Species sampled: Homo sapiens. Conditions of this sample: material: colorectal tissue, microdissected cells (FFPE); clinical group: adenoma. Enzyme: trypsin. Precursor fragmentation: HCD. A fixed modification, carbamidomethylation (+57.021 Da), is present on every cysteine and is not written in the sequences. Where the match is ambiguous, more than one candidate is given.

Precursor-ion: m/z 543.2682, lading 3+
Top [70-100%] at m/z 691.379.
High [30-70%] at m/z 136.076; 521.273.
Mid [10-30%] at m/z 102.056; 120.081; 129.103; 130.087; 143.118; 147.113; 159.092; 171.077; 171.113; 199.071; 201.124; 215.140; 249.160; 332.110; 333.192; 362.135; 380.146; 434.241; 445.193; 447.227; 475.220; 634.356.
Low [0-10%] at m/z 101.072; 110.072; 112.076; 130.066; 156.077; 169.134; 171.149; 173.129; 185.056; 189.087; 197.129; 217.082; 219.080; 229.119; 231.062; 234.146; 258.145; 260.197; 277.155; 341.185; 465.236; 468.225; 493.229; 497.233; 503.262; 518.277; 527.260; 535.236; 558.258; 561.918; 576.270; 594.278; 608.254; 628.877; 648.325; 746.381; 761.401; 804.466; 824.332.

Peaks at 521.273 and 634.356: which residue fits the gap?
The difference is 113.083, which corresponds to leucine or isoleucine (L/I), residue mass 113.084.

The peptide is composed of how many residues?
14 residues.

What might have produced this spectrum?
#1 ESYITDDIGISTWK | 99%

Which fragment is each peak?
691.379 y6; 136.076 imm(Y); 521.273 y4; 143.118 IG-CO internal; 333.192 y2; 362.135 b3-H2O; 380.146 b3; 159.092 imm(W); 332.110 TDD internal; 147.113 y1; 201.124 IS internal; 129.103 y1-H2O; 634.356 y5; 130.087 y1-NH3; 102.056 a1; 445.193 ITDD internal; 215.140 IT internal; 475.220 b4-H2O; 249.160 YI-CO internal; 171.113 IG internal; 434.241 y3; 199.071 b2-H2O; 493.229 b4; 824.332 b7; 576.270 b5-H2O; 217.082 b2; 231.062 DD internal; 804.466 y7; 465.236 a4; 197.129 IT-H2O internal; 229.119 DI internal; 258.145 GIS internal; 189.087 a2; 277.155 YI internal; 594.278 b5; 173.129 IS-CO internal; 503.262 y4-H2O

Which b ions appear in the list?
b2, b3, b4, b5 and b7.

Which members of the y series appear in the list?
y1, y2, y3, y4, y5, y6 and y7.